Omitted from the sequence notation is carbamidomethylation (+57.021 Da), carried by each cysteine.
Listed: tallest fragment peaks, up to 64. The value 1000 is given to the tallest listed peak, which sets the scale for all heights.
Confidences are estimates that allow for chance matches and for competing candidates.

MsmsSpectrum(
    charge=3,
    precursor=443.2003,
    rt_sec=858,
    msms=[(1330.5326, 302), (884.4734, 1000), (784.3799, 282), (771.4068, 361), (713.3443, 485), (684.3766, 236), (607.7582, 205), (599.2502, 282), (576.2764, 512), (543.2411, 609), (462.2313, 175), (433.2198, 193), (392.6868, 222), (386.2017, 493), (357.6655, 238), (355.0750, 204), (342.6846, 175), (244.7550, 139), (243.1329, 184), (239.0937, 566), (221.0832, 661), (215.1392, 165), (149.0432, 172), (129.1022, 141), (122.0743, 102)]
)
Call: IEGDEAHNEASR (prob. 99%)
Elemental formula: C52H82N18O23; Precursor error: -0.7 ppm; Bond coverage: 6 of 11; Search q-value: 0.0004; Source protein: DNA-directed RNA polymerases I, II, and III subunit RPABC3 (Polr2H, Q9VNZ3)
Assigned peaks:
462.2313 → y4
576.2764 → y5
713.3443 → y6
784.3799 → y7
392.6868 → y7 2+
543.2411 → y10 2+
607.7582 → y11 2+
243.1329 → b2
599.2502 → y11-NH3 2+
215.1392 → a2

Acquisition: The sample was sourced from Drosophila melanogaster. Conditions of this sample: strain: S2 cells; material: nuclear extract; extract: immunoprecipitation eluate. Digestion of the proteins employed trypsin. The instrument in this experiment was Orbitrap Fusion Lumos.